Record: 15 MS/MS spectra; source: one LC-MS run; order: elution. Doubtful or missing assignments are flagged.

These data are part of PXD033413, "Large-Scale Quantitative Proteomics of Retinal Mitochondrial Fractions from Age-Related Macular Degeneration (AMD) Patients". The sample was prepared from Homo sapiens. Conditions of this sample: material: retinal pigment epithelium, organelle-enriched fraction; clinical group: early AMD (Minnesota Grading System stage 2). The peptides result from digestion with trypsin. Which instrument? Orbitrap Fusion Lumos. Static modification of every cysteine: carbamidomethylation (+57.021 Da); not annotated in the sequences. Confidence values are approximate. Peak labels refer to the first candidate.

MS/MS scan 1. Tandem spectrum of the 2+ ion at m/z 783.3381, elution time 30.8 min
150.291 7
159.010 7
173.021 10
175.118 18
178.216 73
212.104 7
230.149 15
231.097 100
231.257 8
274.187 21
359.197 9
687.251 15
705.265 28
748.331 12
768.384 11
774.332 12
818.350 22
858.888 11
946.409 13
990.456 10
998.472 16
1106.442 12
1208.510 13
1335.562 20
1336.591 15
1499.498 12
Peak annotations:
230.149 TK internal
231.097 y2
359.197 y3
687.251 b6-18
705.265 b6
748.331 y6
774.332 precursor-18(2+)
818.350 b7
946.409 b8
998.472 y8
1106.442 b9
Sequences that fit:
1. ESGYMHIQCTKPD 99%
PTMs: only the fixed ones
Explained intensity: 51%
Bonds covered: 7 of 12
Source protein: Epoxide hydrolase 1 (EPHX1, P07099)
Neutral mass: 1564.662 Da
Termini: one end was not made by the enzyme
Order not fixed by the main ion series: E1-M5, P12-D13

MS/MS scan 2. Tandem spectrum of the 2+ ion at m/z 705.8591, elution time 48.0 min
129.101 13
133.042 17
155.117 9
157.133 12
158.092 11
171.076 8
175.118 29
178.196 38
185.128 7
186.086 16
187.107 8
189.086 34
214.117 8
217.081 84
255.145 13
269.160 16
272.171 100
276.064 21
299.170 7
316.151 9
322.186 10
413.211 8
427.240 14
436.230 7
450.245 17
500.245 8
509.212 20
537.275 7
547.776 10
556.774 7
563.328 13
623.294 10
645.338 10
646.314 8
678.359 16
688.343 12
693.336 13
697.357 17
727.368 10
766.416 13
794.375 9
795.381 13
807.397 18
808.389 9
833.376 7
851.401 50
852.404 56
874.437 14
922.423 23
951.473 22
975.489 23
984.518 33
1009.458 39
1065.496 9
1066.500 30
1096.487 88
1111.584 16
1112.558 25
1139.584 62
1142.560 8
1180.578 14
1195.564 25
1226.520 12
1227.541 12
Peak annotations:
158.092 a2
186.086 b2
269.160 y2
299.170 b3
413.211 y4
436.230 b4
500.245 y5
537.275 b5
547.776 y10-18(2+)
556.774 y10(2+)
727.368 y7
874.437 y8
975.489 y9
1142.560 b11
Sequences that fit:
1. NAIHTFVQSGSHL 90%
PTMs: none
Explained intensity: 12%
Bonds covered: 8 of 12
Source protein: Catalase (CAT, P04040)
Neutral mass: 1409.704 Da
Termini: one end was not made by the enzyme
Order not fixed by the main ion series: N1-A2, V7-Q8, G10-S11, H12-L13

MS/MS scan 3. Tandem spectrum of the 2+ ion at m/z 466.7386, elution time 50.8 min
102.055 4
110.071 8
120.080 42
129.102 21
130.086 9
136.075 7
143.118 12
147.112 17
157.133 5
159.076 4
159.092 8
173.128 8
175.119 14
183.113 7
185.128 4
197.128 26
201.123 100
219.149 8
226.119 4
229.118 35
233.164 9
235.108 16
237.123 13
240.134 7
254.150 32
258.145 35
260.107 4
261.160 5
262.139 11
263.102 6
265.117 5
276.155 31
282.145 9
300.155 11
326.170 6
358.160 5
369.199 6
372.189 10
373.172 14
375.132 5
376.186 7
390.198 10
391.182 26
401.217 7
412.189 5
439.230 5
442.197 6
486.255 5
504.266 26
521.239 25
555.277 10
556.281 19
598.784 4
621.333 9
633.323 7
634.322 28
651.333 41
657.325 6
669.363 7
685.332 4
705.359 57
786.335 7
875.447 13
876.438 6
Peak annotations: nothing assigned
Sequences that fit: no reliable match
Neutral mass: 931.463 Da

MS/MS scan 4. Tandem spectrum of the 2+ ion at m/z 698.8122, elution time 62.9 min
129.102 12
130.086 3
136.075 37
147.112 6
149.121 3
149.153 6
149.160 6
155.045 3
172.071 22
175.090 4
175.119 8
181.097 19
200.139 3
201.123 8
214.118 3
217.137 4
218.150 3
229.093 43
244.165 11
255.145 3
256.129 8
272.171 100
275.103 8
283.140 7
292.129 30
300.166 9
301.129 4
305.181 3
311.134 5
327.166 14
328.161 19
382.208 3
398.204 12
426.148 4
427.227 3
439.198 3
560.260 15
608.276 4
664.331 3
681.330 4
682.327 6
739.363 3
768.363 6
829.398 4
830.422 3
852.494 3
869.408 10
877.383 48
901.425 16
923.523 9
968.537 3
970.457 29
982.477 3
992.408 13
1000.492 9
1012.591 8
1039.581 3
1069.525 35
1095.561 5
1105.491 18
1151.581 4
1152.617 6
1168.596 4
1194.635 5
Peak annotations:
129.102 y1-18
130.086 y1-17
136.075 Y immonium
147.112 y1
200.139 y2-18
201.123 y2-17
218.150 y2
275.103 b2-17
292.129 b2
305.181 y3
439.198 y8(2+)
608.276 y11-18(2+)
877.383 y8
992.408 y9
1105.491 y10
Sequences that fit:
1. YQIDPD(-h2o)ACFSAK 85%
PTMs: dehydration on D6
Explained intensity: 28%
Bonds covered: 6 of 11
Source protein: Non-selective voltage-gated ion channel VDAC1 (VDAC1, P21796)
Neutral mass: 1395.610 Da
Order not fixed by the main ion series: Y1-Q2, P5-F9

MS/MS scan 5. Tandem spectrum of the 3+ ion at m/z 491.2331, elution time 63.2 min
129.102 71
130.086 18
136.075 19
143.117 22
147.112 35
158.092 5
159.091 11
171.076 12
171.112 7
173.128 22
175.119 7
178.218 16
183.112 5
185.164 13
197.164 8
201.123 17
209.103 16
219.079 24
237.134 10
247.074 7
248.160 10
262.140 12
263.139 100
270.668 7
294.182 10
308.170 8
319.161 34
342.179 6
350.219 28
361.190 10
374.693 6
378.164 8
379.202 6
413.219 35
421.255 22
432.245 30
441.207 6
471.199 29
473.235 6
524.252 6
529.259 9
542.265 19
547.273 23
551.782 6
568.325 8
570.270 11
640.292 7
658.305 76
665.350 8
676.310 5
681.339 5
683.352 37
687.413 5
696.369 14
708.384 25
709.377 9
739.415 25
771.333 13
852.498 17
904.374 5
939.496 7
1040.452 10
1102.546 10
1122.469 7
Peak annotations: nothing assigned
Sequences that fit: unassigned
Neutral mass: 1470.677 Da

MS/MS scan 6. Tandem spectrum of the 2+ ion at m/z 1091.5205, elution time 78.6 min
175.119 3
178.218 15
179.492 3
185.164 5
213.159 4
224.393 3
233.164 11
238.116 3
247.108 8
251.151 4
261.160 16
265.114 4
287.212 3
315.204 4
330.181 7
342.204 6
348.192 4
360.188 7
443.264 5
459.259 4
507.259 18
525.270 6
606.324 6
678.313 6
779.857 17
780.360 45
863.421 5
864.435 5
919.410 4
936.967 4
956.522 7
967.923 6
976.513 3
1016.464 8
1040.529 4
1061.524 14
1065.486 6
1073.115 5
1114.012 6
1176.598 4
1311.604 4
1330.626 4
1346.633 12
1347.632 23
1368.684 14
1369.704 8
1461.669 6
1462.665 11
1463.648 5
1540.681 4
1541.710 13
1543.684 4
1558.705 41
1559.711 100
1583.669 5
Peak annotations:
175.119 y1
233.164 a2
261.160 b2
507.259 b4-18
525.270 b4
606.324 b5-18
779.857 y15(2+)
863.421 y8
1061.524 y10
1346.633 y13
1558.705 y15
1559.711 b15-18
Sequences that fit:
1. FLYTVPN(deam)GNNPTGNSLTSER 85%
PTMs: deamidation on N7
Explained intensity: 45%
Bonds covered: 7 of 19
Source protein: Kynurenine/alpha-aminoadipate aminotransferase, mitochondrial (AADAT, Q8N5Z0)
Neutral mass: 2181.026 Da
Order not fixed by the main ion series: F1-L2, Y3-T4, P6-N7, G8-N10, P11-T12, G13-E19

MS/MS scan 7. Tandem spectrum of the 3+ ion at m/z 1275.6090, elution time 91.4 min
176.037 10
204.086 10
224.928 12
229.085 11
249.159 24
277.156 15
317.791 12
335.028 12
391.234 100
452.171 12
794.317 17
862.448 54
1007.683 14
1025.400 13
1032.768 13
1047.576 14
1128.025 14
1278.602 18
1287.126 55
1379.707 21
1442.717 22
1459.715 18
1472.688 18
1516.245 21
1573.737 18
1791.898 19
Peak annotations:
249.159 a2
277.156 b2
391.234 y3
794.317 b7
862.448 y7
1047.576 y9
1278.602 y22-17(2+)
1287.126 y22(2+)
1442.717 y13
1472.688 b26-18(2+)
Sequences that fit:
1. IYGSEEDLCALPYHEVYTIQGNSHGKPCTIPFK as its M+1 isotope 60%
Neutral mass: 3823.805 Da (M+1 peak)

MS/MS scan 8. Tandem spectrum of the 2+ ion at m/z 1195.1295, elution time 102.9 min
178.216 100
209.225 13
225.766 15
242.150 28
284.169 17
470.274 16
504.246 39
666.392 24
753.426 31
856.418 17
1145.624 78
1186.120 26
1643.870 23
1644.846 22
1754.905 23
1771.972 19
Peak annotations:
242.150 LQ internal
284.169 y2
470.274 y4
504.246 b4
666.392 y6
753.426 y7
1186.120 precursor-17(2+)
1643.870 y15
1754.905 y16-17
Sequences that fit:
1. FDLQIQSSNLFDKVSPVVSHK as its M+1 isotope 90%
PTMs: none
Explained intensity: 46%
Bonds covered: 6 of 20
Source protein: Integrin alpha-V (ITGAV, P06756)
Neutral mass: 2388.244 Da (M+1 peak)
Order not fixed by the main ion series: F1-Q4, I5-Q6, S7-V14, P16-V17, V18-S19, H20-K21

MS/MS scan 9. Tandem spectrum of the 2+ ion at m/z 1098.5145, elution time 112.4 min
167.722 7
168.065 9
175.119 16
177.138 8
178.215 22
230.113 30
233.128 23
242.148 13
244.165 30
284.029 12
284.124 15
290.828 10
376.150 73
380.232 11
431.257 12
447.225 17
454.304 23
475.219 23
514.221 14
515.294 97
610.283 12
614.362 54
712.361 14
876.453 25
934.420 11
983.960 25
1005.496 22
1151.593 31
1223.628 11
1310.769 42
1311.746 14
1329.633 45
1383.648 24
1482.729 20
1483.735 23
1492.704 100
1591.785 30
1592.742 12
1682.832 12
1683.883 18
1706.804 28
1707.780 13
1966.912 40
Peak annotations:
175.119 y1
230.113 b2
376.150 PYD internal
475.219 PYDV internal
515.294 y5
614.362 y6
712.361 y7-17
876.453 y8
983.960 y17(2+)
1005.496 y9
1329.633 y12
1492.704 y13
1591.785 y14
1706.804 y15
1966.912 y17
Sequences that fit:
1. TQPYDVYD(-h2o)QVEFDVPVGSR 85%
PTMs: dehydration on D8
Explained intensity: 57%
Bonds covered: 10 of 18
Source protein: NADH dehydrogenase [ubiquinone] iron-sulfur protein 2, mitochondrial (NDUFS2, O75306)
Neutral mass: 2195.014 Da
Order not fixed by the main ion series: T1-Q2, P3-Y4, D8-V10, F12-D13, P15-S18

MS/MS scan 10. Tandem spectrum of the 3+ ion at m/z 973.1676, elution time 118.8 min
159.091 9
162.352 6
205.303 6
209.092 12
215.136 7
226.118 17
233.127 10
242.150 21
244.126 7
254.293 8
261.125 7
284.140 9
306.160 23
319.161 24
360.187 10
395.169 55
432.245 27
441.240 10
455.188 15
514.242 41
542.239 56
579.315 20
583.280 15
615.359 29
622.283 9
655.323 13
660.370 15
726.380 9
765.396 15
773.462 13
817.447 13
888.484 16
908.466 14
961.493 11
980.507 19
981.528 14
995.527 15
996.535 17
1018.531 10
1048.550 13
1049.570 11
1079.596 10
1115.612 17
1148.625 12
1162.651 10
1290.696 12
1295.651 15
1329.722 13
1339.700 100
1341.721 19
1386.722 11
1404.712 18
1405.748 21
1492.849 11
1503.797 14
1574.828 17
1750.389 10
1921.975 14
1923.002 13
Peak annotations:
226.118 b2-18
244.126 b2
455.188 PDGNA internal
583.280 PDGNAK internal
615.359 y5
622.283 b6
817.447 y7
961.493 y17(2+)
980.507 y8
995.527 b9
996.535 b9 iso1
1079.596 y9
1339.700 y11
1921.975 y17
Sequences that fit:
1. DKSGAYLFLPDGNAKPYVYTTPPFVR as its M+1 isotope 90%
PTMs: none
Explained intensity: 29%
Bonds covered: 8 of 25
Source protein: Alpha-mannosidase 2 (MAN2A1, Q16706)
Neutral mass: 2916.481 Da (M+1 peak)
Order not fixed by the main ion series: D1-K2, S3-Y6, L7-L9, P10-K15, P16-Y17, P22-R26

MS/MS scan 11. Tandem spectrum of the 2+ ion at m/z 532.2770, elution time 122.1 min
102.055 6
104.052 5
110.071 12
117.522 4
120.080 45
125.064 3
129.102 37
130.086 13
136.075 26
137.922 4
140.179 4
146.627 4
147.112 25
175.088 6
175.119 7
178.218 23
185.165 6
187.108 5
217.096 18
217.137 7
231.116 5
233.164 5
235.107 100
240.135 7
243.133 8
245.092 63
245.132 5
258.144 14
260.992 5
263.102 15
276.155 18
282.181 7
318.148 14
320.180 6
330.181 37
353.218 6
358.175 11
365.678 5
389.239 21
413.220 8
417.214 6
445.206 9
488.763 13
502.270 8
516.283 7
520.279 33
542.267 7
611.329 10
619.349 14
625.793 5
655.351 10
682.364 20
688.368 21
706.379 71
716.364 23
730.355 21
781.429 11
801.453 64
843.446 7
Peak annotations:
102.055 E immonium
104.052 M immonium
120.080 F immonium
129.102 y1-18
130.086 y1-17
147.112 y1
187.108 SV internal
217.096 a2
217.137 ML-28 internal
231.116 VM internal
243.133 LE internal
245.092 b2
245.132 ML internal
258.144 y2-18
276.155 y2
318.148 SVM internal
330.181 a3
358.175 b3
389.239 y3
417.214 a4
445.206 b4
502.270 y4-18
520.279 y4
619.349 y5
688.368 y6-18
706.379 y6
801.453 y7-18
Sequences that fit:
1. D(-h2o)FLSVMLEK 45%
2. DFLS(-h2o)VMLEK 10%
Neutral mass: 1062.539 Da

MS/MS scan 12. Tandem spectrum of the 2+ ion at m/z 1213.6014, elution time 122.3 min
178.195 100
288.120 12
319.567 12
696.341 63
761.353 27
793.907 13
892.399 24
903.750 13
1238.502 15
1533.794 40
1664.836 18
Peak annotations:
288.120 ESA internal
696.341 y6
761.353 b6
892.399 b7
1533.794 y14
1664.836 y15
Sequences that fit:
1. FYAEHLMPTLQGLLDPESAHR as its M+1 isotope 60%
Neutral mass: 2425.188 Da (M+1 peak)

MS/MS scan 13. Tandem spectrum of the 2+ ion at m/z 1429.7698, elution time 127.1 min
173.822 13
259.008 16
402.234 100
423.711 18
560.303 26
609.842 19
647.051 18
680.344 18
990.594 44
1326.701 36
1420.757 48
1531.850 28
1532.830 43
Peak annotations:
402.234 y4
560.303 y6
1326.701 y14
1420.757 precursor-17(2+)
1531.850 b13
Sequences that fit:
1. VTLTSPWPRPLPWPGNTLGQVGTPGTK as its M+1 isotope 60%
Neutral mass: 2857.525 Da (M+1 peak)

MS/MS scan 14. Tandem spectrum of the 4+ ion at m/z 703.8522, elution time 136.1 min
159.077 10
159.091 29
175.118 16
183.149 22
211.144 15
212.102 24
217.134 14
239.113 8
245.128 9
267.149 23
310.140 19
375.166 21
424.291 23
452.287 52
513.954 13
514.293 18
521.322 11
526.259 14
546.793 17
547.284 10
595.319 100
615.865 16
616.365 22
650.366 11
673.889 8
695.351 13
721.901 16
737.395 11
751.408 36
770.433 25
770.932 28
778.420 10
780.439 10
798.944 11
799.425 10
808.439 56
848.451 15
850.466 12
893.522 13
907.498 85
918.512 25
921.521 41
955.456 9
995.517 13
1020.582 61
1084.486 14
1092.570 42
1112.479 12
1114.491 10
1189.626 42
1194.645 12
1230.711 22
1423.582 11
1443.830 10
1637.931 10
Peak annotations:
159.077 b2
159.091 W immonium
175.118 y1
217.134 y3-17(2+)
310.140 PPD internal
513.954 y14(3+)
514.293 y14(3+) iso1
521.322 y4
615.865 y11(2+)
616.365 y11(2+) iso1
650.366 y5
721.901 y13(2+)
751.408 y6
770.433 y14(2+)
770.932 y14(2+) iso1
798.944 y15(2+)
850.466 y7
907.498 y8
955.456 b8
1020.582 y9
1084.486 b9
1230.711 y11
Sequences that fit:
1. ASSWWTHVEMGPPDPILGVTEAFKR as its M+1 isotope 99%
PTMs: none
Explained intensity: 41%
Bonds covered: 14 of 24
Source protein: Aspartate aminotransferase, mitochondrial (GOT2, P00505)
Neutral mass: 2811.380 Da (M+1 peak)
Order not fixed by the main ion series: A1-S2, S3-V8, P13-D14, P15-I16, A22-K24

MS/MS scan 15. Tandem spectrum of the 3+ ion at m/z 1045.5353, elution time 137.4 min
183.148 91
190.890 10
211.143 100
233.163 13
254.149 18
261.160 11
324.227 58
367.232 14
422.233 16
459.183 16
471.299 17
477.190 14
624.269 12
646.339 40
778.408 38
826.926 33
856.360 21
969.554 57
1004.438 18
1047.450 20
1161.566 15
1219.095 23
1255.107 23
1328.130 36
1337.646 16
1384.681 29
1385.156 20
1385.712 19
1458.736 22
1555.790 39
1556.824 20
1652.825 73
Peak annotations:
183.148 PI-28 internal
211.143 PI internal
233.163 IF-28 internal
254.149 b3
261.160 IF internal
324.227 PII internal
367.232 b4
646.339 y5
778.408 y14(2+)
826.926 y15(2+)
969.554 y8
1161.566 y21(2+)
1219.095 y22(2+)
1328.130 y24(2+)
1384.681 y25(2+)
1458.736 y13
1555.790 y14
1652.825 y15
Sequences that fit:
1. GVPIIFADELDD(-h2o)SKPPPSSSMPLILQEEK 15%
2. GVPIIFADELD(-h2o)DSKPPPSSSMPLILQEEK 15%
Neutral mass: 3133.584 Da